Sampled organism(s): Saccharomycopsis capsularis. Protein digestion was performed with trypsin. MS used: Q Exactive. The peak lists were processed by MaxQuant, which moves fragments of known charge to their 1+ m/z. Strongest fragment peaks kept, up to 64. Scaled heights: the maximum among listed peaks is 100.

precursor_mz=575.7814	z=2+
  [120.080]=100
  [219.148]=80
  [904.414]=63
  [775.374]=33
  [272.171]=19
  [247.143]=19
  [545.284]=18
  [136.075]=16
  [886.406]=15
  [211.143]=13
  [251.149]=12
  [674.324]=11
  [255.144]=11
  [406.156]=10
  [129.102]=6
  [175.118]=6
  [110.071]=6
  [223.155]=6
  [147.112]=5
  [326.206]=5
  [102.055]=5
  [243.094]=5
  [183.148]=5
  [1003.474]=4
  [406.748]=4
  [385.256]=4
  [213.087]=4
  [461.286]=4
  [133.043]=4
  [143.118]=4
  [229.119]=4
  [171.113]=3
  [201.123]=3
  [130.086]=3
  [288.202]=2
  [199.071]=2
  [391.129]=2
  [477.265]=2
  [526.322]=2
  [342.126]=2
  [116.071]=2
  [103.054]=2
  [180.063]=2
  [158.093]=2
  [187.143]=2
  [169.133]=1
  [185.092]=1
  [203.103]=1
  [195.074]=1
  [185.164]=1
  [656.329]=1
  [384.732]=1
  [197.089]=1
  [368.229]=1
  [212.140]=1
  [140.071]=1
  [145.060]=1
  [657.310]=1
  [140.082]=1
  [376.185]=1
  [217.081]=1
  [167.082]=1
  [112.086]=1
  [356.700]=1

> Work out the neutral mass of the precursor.
1149.548 Da. Working: subtract the proton mass 1.00728 from the m/z, then multiply by 2.

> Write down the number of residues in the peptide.
Residue count: 9.

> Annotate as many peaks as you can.
175.118 -> y1 +R | 272.171 -> y2 +P | 385.256 -> y3 +L | 545.284 -> y4 +C(cam) | 674.324 -> y5 +E | 775.374 -> y6 +T | 904.414 -> y7 +E | 247.143 -> b2 +FV | 376.185 -> b3 +E | 158.093 -> y1-17 | 255.144 -> y2-17 | 368.229 -> y3-17 | 886.406 -> y7-18 | 219.148 -> a2 | 183.148 -> internal LP-28 | 201.123 -> internal VE-28 | 211.143 -> internal LP | 229.119 -> internal VE | 391.129 -> internal TEC(cam) | 102.055 -> E immonium | 112.086 -> R-17 immonium | 120.080 -> F immonium | 133.043 -> C(cam) immonium

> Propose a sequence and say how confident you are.
FVETEC(cam)LPR - confident, 99%

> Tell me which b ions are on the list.
b2 and b3.

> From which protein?
Acyl-CoA dehydrogenase (DASC09_033330, A0AAV5QMK2, Saccharomycopsis crataegensis), residues 34 to 42.